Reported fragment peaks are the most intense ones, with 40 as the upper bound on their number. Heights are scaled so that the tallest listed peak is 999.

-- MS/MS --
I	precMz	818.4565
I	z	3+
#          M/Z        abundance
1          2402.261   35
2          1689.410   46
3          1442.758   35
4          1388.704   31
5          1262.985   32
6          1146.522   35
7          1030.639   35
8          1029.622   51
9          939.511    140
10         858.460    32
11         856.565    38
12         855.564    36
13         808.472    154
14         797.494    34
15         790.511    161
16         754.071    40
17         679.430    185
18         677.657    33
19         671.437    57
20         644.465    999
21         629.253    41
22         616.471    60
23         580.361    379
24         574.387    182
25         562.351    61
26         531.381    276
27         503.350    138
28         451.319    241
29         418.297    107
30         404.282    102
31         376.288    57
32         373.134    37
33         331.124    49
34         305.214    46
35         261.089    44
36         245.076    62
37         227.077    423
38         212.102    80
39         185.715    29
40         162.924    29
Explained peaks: b3 at 644.47, y2 at 580.36, b2 at 531.38, y1 at 451.32, y3 at 679.43, y4 at 808.47, y5 at 939.51, b1 at 418.30, internal PN at 212.10, internal DE at 245.08, y2-H2O at 562.35, a3 at 616.47, b7 at 1029.62, internal SQD at 331.12, intact tag at 305.21, internal ME at 261.09, internal PNSSQD at 629.25, b5 iso1 at 856.57, internal QDE at 373.13, b5 at 855.56
Peptide matches:
  [TMTpro]-ILLPNSSQDELMEVEK[TMTpro] (secure, 99%)
Mods: a TMTpro tag on the N-terminus and a TMTpro tag on K16
Elemental formula: C95[13C]14H183N21[15N]4O35S
Precursor error: +3.9 ppm
Explained intensity: 66%
Bond coverage: 10 of 15
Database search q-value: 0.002
Observed mass: 2452.348 Da

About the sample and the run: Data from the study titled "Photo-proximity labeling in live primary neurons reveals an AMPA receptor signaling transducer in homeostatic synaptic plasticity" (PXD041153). Organism: Rattus norvegicus. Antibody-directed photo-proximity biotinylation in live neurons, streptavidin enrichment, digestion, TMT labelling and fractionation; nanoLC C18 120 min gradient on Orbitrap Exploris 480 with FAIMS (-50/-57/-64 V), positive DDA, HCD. Experimental condition: material: primary neurons. The peptides result from digestion with trypsin. Spectra from Orbitrap Exploris 480. Fragment peaks have been charge-reduced to 1+ wherever their charge could be determined.